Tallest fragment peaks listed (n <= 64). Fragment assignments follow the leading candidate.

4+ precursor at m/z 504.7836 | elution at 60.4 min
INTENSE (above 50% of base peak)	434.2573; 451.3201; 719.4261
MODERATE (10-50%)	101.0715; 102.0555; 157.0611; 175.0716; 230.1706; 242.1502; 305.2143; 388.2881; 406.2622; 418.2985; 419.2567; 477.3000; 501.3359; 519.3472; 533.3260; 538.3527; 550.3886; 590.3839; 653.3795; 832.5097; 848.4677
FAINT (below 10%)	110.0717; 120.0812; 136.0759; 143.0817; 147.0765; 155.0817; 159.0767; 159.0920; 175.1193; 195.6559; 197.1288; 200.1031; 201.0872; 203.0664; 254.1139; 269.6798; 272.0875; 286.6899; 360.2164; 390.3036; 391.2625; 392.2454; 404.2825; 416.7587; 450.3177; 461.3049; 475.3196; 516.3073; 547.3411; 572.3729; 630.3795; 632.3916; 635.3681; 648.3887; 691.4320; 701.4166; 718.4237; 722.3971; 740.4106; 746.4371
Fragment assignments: 451.3201 = y1, 538.3527 = y2, 269.6798 = y2(2+), 653.3795 = y3, 740.4106 = y4, 418.2985 = b1, 519.3472 = b2, 590.3839 = b3, 719.4261 = b4, 832.5097 = b5, 635.3681 = y3-18, 722.3971 = y4-18, 501.3359 = b2-18, 572.3729 = b3-18, 701.4166 = b4-18, 390.3036 = a1, 691.4320 = a4, 143.0817 = internal-AA, 147.0765 = internal-SS-28, 157.0611 = internal-SS-18, 159.0767 = internal-AS, 175.0716 = internal-SS, 200.1031 = internal-QA, 201.0872 = internal-AE, 203.0664 = internal-SD, 242.1502 = internal-LQ, 101.0715 = imm. Q, 102.0555 = imm. E, 305.2143 = cleaved tag
Proposed sequence: [TMTpro]-ITAELQAASSSDSK[TMTpro], probability 99%
PTMs: a TMTpro tag on the N-terminus and a TMTpro tag on K14
Chemical formula: C73[13C]14H148N18[15N]4O31
Calculated monoisotopic mass: 2015.1032 Da
Bonds covered: 9 of 13
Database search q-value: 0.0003
Measured neutral mass: 2015.105 Da

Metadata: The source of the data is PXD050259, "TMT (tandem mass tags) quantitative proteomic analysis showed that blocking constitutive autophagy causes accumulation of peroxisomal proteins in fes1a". The sample material stems from Arabidopsis thaliana. Recorded for this sample: material: seedlings; medium: MS solid medium. The digest was prepared with trypsin. The fragmentation method was HCD, and the measurements were made on Q Exactive HF.